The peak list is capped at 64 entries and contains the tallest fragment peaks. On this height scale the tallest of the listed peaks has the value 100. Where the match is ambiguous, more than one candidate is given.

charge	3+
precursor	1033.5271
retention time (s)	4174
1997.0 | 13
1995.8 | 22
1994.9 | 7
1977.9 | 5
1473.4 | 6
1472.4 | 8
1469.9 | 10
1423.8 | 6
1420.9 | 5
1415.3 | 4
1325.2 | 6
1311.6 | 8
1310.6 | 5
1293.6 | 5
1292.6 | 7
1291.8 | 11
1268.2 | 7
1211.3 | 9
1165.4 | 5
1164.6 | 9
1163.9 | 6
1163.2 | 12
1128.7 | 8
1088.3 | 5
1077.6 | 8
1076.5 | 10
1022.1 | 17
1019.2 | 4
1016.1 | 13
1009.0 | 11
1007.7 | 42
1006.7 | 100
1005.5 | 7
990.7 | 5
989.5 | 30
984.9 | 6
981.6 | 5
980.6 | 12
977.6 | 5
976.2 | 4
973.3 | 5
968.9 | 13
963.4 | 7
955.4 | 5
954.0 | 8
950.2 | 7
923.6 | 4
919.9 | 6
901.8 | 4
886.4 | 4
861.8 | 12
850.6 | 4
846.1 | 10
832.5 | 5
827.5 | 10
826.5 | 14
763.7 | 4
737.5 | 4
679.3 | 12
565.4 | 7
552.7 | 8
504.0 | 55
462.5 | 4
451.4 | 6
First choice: (tmtpro)-K(tmtpro)GET(ph)PPSGTSSAFSSYFNNK(tmtpro) (favoured, 70%); (tmtpro)-K(tmtpro)GETPPSGTSS(ph)AFSSYFNNK(tmtpro) (outside chance, 10%); (tmtpro)-K(tmtpro)GETPPSGTS(ph)SAFSSYFNNK(tmtpro) (outside chance, 10%)
Organism: Mus musculus; Precursor neutral mass: 3097.559 Da
Peak annotations (first sequence): 504.0 b4-H3PO4++, 565.4 y2, 679.3 y3, 737.5 b1, 826.5 y4, 827.5 y4 13C, 846.1 b12-H3PO4++, 850.6 b11-H2O++, 919.9 b13-H3PO4++, 923.6 b3, 968.9 b13++, 989.5 y5, 990.7 y5 13C, 1006.7 b15-H3PO4++, 1076.5 y6, 1077.6 y6 13C, 1310.6 y8, 1977.9 y16-NH3, 1994.9 y16

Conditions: Sample origin: Mus musculus. Experimental condition: strain: Collaborative Cross strains (mixed in multiplex); material: kidney; treatment: fasted 6 hours; extract: Fe-NTA phosphopeptide enrichment; multiplexed samples: male and female mice of 58 Collaborative Cross strains plus pooled reference. The protease used was trypsin. Fragmentation = CID. Expect fragment mass errors of up to 0.5 m/z.